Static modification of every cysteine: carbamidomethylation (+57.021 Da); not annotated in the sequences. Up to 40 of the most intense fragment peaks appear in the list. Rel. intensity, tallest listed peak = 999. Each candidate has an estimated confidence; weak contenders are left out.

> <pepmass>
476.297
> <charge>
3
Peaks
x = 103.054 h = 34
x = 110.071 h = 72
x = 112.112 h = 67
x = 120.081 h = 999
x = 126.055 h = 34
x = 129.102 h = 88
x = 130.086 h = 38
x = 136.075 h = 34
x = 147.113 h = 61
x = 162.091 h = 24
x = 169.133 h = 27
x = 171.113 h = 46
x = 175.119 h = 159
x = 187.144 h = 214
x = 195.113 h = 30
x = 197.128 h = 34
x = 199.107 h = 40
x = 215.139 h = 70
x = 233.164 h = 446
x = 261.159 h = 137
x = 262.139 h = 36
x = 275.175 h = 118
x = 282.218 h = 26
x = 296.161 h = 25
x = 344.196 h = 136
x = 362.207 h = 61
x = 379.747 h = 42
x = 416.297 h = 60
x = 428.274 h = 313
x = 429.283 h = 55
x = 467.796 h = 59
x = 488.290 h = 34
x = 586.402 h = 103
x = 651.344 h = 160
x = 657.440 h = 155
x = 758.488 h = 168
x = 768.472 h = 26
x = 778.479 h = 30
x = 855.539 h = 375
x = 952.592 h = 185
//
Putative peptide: FLTIPPTAGILKR
Reliability: 0.50
Alternative assignments: FLTIPPTAGIIKR (prob. 0.50)
Explained peaks under the best match: 120.081 [imm. F] | 233.164 [a2] | 855.539 [y8] | 428.274 [y8^2+] | 187.144 [internal LT-CO] | 952.592 [y9] | 758.488 [y7] | 175.119 [y1] | 657.440 [y6] | 261.159 [b2] | 344.196 [b3-H2O] | 586.402 [y5] | 215.139 [internal LT] | 362.207 [b3] | 416.297 [y3] | 467.796 [y9-H2O^2+] | 171.113 [internal GI] | 379.747 [y7^2+] | 199.107 [internal PT] | 197.128 [internal LT-H2O] | 195.113 [internal PP] | 296.161 [internal PPT]

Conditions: Species in the dataset: Aedes aegypti and Dengue virus. Protease for the digest: trypsin.